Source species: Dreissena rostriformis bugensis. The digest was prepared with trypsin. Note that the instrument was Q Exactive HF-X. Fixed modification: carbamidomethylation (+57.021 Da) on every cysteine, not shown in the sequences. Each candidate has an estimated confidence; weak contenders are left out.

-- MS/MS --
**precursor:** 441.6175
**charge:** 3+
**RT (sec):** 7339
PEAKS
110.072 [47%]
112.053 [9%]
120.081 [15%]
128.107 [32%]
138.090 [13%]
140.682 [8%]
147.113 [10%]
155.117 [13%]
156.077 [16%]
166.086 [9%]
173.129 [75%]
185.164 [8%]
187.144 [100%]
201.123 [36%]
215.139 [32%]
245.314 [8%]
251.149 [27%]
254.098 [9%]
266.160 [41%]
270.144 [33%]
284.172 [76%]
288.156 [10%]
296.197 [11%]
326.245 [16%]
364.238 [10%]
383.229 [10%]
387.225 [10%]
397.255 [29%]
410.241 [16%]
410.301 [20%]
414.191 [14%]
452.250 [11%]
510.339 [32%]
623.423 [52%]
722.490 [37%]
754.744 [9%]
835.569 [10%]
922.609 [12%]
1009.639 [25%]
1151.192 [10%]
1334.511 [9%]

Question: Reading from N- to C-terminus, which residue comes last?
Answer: The residue is lysine (K).

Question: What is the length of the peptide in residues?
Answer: 12 residues.

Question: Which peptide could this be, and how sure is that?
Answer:
#1 VTLSSLVLLIHK, probability 99%

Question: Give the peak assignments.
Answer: H immonium = 110.072, y(1) = 147.113, a(2) = 173.129, int TL-CO = 187.144, b(2) = 201.123, int TL = 215.139, int IH = 251.149, y(2)-H2O = 266.160, int LSS-H2O = 270.144, y(2) = 284.172, int LSS = 288.156, b(3)-H2O = 296.197, int LVL = 326.245, b(4)-H2O = 383.229, int SSLV = 387.225, y(3) = 397.255, y(4) = 510.339, y(5) = 623.423, y(6) = 722.490, y(7) = 835.569, y(8) = 922.609, y(9) = 1009.639

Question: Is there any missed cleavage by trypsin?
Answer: No missed cleavages.

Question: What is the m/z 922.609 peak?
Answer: m/z 922.609 is due to y(8), that is, the last 8 residues (SLVLLIHK), charge 1+.

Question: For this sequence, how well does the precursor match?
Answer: Theory gives m/z 441.6184; the error is then -2.0 ppm.

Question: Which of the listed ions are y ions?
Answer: y1, y2, y3, y4, y5, y6, y7, y8 and y9.